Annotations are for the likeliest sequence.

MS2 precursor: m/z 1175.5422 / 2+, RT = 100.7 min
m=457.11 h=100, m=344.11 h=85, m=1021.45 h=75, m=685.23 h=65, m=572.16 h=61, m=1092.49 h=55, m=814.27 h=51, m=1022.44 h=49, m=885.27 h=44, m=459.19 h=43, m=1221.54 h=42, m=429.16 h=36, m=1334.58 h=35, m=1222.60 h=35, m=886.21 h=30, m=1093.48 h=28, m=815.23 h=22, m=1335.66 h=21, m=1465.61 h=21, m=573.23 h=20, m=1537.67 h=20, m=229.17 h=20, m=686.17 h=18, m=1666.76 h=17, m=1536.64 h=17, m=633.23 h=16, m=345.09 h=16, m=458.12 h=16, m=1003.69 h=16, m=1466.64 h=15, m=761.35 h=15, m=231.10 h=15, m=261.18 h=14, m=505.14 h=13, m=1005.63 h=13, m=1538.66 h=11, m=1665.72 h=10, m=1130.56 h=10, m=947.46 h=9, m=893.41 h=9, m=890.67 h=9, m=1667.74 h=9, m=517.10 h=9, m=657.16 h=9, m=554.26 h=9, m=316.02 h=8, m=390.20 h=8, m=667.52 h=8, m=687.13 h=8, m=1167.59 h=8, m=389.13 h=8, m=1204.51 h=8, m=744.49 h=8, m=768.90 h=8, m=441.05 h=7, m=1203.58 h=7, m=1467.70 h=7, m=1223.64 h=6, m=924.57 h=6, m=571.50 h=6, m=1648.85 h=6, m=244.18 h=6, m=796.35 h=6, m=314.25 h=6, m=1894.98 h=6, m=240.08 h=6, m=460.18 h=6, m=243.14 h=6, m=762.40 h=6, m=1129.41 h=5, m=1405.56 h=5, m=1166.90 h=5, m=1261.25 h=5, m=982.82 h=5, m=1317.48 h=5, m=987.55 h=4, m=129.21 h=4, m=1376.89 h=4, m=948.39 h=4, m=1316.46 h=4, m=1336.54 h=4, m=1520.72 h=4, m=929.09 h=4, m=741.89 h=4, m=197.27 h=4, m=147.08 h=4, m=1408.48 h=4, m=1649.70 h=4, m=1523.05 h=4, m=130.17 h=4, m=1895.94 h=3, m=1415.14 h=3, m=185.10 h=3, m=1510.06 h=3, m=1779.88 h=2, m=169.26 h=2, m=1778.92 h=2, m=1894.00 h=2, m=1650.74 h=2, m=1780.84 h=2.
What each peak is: 147.08 (y1+); 243.14 (y2-H2O+); 261.18 (y2+); 316.02 (a3+); 344.11 (b3+); 390.20 (y3+); 429.16 (a4+); 457.11 (b4+); 458.12 (b4+ isotope); 505.14 (y4+); 554.26 (b5-H2O+); 572.16 (b5+); 573.23 (b5+ isotope); 633.23 (y5+); 657.16 (a6+); 685.23 (b6+); 686.17 (b6+ isotope); 761.35 (y6+); 762.40 (y6+ isotope); 768.90 (y13++); 796.35 (b7-H2O+); 814.27 (b7+); 815.23 (b7+ isotope); 885.27 (b8+); 886.21 (b8+ isotope); 924.57 (y7+); 947.46 (y16++); 1021.45 (y8+); 1022.44 (y8+ isotope); 1092.49 (y9+); 1093.48 (y9+ isotope); 1129.41 (b10+); 1203.58 (y10-H2O+); 1204.51 (y10-NH3+); 1221.54 (y10+); 1222.60 (y10+ isotope); 1317.48 (y11-NH3+); 1334.58 (y11+); 1335.66 (y11+ isotope); 1408.48 (b13-H2O+); 1465.61 (y12+); 1466.64 (y12+ isotope); 1536.64 (y13+); 1537.67 (y13+ isotope); 1665.72 (y14+); 1778.92 (y15+); 1779.88 (y15+ isotope)
Peptide matches:
- [+42.0106]-ADDIDIEAMLEAPYQKDENK, probability 99%
PTMs: acetylation on the N-terminus | Chemical formula: C100H156N24O39S | Precursor mass error: +0.7 ppm | Measured neutral mass: 2349.070 Da | Order not shown by the fragments: A1-D3

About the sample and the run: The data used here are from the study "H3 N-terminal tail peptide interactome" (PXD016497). The sample analysed here came from Xenopus laevis. Recorded for this sample: material: egg extract; extract: biotinylated H3.3 N-terminal tail peptide pull-down, streptavidin beads. Proteins were proteolysed with trypsin. These are HCD spectra acquired on Orbitrap Fusion. Expect fragment mass errors of up to 0.5 m/z.